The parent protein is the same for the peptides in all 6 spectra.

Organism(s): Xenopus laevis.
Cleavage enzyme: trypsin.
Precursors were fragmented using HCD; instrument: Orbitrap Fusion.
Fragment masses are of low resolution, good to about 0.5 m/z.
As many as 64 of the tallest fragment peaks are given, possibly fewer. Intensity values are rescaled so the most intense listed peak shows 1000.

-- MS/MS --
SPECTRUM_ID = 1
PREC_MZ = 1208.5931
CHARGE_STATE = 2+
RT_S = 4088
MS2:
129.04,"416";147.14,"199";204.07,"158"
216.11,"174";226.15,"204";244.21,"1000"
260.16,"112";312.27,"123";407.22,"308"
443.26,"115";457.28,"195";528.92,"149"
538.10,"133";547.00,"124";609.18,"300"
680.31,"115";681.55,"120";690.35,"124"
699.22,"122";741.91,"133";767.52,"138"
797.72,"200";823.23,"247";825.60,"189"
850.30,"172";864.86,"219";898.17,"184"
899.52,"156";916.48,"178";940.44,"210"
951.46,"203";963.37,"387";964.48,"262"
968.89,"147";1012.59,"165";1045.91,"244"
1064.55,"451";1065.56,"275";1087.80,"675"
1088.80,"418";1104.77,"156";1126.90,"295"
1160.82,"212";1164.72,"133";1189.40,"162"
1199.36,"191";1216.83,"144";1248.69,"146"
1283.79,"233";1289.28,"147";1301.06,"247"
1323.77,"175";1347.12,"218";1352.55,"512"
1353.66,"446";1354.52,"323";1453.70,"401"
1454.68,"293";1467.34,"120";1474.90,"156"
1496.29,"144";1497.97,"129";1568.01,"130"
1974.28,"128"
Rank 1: LKSKYDDITPEDIMSAAMYPK
Estimated probability: 99%
Fragment matches: [(244.21, "y2"), (1087.80, "y19^2"), (1352.55, "y12"), (1064.55, "b9"), (1353.66, "y12 M+1"), (129.04, "y1-H2O"), (1453.70, "y13"), (963.37, "b8"), (407.22, "y3"), (609.18, "y5"), (1454.68, "y13 M+1"), (1065.56, "b9 M+1"), (964.48, "b8 M+1"), (226.15, "y2-H2O"), (147.14, "y1"), (457.28, "b4"), (1199.36, "precursor-H2O^2"), (825.60, "b14^2"), (898.17, "y8"), (850.30, "b7"), (767.52, "y7"), (538.10, "y4"), (312.27, "b3-NH3"), (680.31, "y6")]

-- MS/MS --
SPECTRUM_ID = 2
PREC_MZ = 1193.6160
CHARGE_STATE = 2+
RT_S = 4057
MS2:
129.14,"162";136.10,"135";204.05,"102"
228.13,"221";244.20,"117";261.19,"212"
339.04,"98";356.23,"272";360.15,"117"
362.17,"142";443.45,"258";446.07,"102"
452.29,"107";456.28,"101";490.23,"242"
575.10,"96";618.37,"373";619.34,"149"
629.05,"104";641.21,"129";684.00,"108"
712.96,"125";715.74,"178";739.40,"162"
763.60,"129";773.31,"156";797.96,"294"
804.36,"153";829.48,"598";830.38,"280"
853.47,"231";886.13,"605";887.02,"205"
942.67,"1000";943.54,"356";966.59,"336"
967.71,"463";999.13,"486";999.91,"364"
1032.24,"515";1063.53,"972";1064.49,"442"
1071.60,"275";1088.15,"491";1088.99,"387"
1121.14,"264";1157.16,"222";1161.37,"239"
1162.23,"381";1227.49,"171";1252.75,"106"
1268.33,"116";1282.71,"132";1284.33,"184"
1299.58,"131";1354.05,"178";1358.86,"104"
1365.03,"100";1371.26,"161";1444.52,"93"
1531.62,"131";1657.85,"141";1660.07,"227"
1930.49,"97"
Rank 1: KVYVKPDM[+15.9949]HLEGEDLLLEIE
Estimated probability: 99%
Fragment matches: [(942.67, "b16^2"), (1063.53, "b18^2"), (886.13, "b15^2"), (829.48, "b14^2"), (618.37, "b5"), (490.23, "b4"), (228.13, "b2"), (261.19, "y2"), (1227.49, "b10"), (619.34, "b5 M+1"), (1657.85, "b14"), (136.10, "immonium Y")]

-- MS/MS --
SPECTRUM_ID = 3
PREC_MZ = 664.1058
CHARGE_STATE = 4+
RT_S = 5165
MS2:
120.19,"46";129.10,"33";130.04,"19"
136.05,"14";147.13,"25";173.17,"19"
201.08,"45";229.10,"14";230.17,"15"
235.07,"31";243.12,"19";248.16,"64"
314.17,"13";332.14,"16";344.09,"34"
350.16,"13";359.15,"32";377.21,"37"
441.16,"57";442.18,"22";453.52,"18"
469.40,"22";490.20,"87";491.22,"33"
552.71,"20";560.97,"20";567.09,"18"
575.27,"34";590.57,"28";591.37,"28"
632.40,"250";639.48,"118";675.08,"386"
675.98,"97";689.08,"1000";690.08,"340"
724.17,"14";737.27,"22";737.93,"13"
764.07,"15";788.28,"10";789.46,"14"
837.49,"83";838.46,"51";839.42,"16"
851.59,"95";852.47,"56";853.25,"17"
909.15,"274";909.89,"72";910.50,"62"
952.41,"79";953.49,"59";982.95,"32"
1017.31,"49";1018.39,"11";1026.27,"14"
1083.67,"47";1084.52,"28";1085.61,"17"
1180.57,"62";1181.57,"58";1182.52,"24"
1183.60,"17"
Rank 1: DLPRIEGRPGATLPPMDFSILETK
Estimated probability: 99%
Fragment matches: [(689.08, "b13^2"), (909.15, "b17^2"), (632.40, "b12^2"), (639.48, "y11^2"), (851.59, "b16^2"), (490.20, "y4"), (837.49, "y7"), (952.41, "y8"), (248.16, "y2"), (1180.57, "y10"), (953.49, "y8 M+1"), (1181.57, "y10 M+1"), (838.46, "y7 M+1"), (1083.67, "y9"), (120.19, "immonium F"), (201.08, "a2"), (377.21, "y3"), (129.10, "y1-H2O"), (491.22, "y4 M+1"), (359.15, "y3-H2O"), (1084.52, "y9 M+1"), (147.13, "y1"), (469.40, "b8^2")]

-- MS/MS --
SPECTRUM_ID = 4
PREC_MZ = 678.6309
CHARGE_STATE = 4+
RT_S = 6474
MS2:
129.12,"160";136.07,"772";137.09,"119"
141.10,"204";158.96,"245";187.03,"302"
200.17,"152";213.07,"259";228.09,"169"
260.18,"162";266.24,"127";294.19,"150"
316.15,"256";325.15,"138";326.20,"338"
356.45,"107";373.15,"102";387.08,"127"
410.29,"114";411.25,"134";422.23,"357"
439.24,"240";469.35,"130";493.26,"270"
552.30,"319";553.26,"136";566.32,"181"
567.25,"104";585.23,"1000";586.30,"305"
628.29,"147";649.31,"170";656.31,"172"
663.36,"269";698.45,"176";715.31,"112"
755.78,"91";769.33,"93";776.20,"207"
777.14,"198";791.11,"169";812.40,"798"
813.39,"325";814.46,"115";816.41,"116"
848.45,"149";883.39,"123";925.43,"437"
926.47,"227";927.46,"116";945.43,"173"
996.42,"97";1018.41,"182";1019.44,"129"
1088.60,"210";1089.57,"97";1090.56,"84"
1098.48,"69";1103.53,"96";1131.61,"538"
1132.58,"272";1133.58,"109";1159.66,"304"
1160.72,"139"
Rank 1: ADEAYLIGKGLPPVQAYLNIPDIIK
Estimated probability: 99%
Fragment matches: [(585.23, "y5"), (812.40, "y7"), (136.07, "immonium Y"), (1131.61, "b11"), (925.43, "y8"), (813.39, "y7 M+1"), (586.30, "y5 M+1"), (1159.66, "y10"), (187.03, "b2"), (1132.58, "b11 M+1"), (663.36, "b6 or b13^2"), (316.15, "b3"), (158.96, "a2"), (926.47, "y8 M+1"), (1088.60, "y9"), (1018.41, "b10"), (566.32, "b11^2"), (698.45, "y6"), (791.11, "y14^2"), (260.18, "y2"), (129.12, "y1-H2O"), (1160.72, "y10 M+1"), (1019.44, "b10 M+1"), (387.08, "b4"), (373.15, "y3"), (1089.57, "y9 M+1"), (1103.53, "b21-H2O^2 or a11")]

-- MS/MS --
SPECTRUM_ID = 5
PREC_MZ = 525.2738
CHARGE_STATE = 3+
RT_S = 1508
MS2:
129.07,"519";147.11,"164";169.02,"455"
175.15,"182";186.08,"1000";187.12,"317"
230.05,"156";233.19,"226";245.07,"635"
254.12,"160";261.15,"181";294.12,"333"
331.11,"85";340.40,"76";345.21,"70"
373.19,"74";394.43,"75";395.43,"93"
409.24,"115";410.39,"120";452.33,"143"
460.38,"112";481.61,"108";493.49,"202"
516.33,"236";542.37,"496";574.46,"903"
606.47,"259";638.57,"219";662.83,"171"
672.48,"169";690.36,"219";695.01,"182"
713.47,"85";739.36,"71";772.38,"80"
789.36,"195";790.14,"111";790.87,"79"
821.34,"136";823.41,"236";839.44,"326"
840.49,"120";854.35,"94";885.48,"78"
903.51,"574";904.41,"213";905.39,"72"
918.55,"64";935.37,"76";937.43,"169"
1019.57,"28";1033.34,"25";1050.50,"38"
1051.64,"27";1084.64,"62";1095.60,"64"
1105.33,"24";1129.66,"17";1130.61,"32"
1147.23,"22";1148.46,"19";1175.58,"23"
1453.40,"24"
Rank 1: GQIGAPM[+15.9949]PGKVIDM[+15.9949]K
Estimated probability: 99%
Fragment matches: [(186.08, "b2"), (574.46, "y10^2"), (903.51, "y8"), (129.07, "y1-H2O"), (169.02, "b2-NH3"), (294.12, "y2"), (638.57, "y12^2"), (904.41, "y8 M+1"), (789.36, "y7-NH3"), (695.01, "y13^2"), (147.11, "y1"), (452.33, "y8^2"), (409.24, "y3"), (885.48, "y8-H2O"), (935.37, "b10-H2O"), (1050.50, "y9"), (1130.61, "y10-NH3"), (1051.64, "y9 M+1"), (1129.66, "y10-H2O")]

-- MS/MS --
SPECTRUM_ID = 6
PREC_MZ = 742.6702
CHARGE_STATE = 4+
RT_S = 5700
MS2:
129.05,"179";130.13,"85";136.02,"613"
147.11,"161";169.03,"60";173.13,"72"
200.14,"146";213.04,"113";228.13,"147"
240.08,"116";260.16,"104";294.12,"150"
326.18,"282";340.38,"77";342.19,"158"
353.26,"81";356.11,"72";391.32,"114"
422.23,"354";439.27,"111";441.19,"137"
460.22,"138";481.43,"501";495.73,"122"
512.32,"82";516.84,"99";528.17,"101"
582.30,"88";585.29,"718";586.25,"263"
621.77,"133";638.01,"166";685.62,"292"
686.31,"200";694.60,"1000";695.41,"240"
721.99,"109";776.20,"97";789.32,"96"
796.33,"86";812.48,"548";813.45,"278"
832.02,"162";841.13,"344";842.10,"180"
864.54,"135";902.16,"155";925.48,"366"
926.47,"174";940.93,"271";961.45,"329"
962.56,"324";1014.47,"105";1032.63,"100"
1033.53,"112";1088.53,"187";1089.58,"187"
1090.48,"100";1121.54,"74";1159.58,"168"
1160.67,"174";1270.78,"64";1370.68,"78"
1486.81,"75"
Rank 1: QKADEAYLIGKGLPPVQAYLNIPDIIK
Estimated probability: 99%
Fragment matches: [(694.60, "b13^2"), (585.29, "y5"), (136.02, "immonium Y"), (812.48, "y7"), (925.48, "y8"), (841.13, "b16^2"), (813.45, "y7 M+1"), (940.93, "b18^2"), (586.25, "y5 M+1"), (1089.58, "b10"), (1088.53, "y9"), (129.05, "y1-H2O or b2^2"), (926.47, "y8 M+1"), (1159.58, "y10"), (638.01, "b12^2"), (832.02, "b16-H2O^2"), (147.11, "y1"), (460.22, "b8^2"), (495.73, "b14^3"), (240.08, "b2-NH3"), (1014.47, "b9-H2O"), (260.16, "y2"), (528.17, "b15^3"), (1090.48, "b10 M+1"), (516.84, "b9^2"), (789.32, "b7-NH3"), (1370.68, "b13-NH3"), (356.11, "y3-NH3"), (1270.78, "y11-NH3")]

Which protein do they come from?
Pyruvate carboxylase (LOC108715122, A0A1L8GCZ4).

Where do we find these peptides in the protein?
QKADEAYLIGKGLPPVQAYLNIPDIIK (78-104), ADEAYLIGKGLPPVQAYLNIPDIIK (80-104), DLPRIEGRPGATLPPMDFSILETK (970-993), LKSKYDDITPEDIMSAAMYPK (994-1014), GQIGAPMPGKVIDMK (1109-1123), KVYVKPDMHLEGEDLLLEIE (1158-1177).

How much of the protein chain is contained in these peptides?
107 of 1177 residues (9%).